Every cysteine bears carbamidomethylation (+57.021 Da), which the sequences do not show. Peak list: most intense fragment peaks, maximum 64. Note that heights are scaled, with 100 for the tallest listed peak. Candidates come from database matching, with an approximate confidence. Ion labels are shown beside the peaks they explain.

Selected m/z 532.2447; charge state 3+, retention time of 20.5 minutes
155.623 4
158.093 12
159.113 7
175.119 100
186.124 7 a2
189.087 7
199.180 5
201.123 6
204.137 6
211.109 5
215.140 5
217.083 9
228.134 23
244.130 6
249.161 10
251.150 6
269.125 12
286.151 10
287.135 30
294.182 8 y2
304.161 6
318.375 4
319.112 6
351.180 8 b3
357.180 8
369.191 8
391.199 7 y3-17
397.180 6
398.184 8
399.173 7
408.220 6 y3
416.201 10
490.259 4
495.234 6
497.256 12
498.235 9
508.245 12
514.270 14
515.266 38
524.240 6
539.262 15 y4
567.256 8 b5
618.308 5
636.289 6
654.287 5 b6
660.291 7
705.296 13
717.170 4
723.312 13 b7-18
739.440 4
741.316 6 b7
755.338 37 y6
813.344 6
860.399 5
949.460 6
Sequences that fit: {"NVHSESSVSEMNFK": "99%"}
Molecular formula: C66H103N19O25S
Mass error: +1.8 ppm
Matched intensity: 20%
Order taken from the database: N1-H3, S4-E5, S9-E10, F13-K14

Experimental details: Recorded for this sample: organism: Plasmodium falciparum; strain: NF54; extract: streptavidin pull-down of biotinylated proteins; method: nanoLC-MS/MS Orbitrap Exploris 480 DDA positive mode. The protein sample was treated with trypsin for digestion. MS2 fragmentation method: HCD.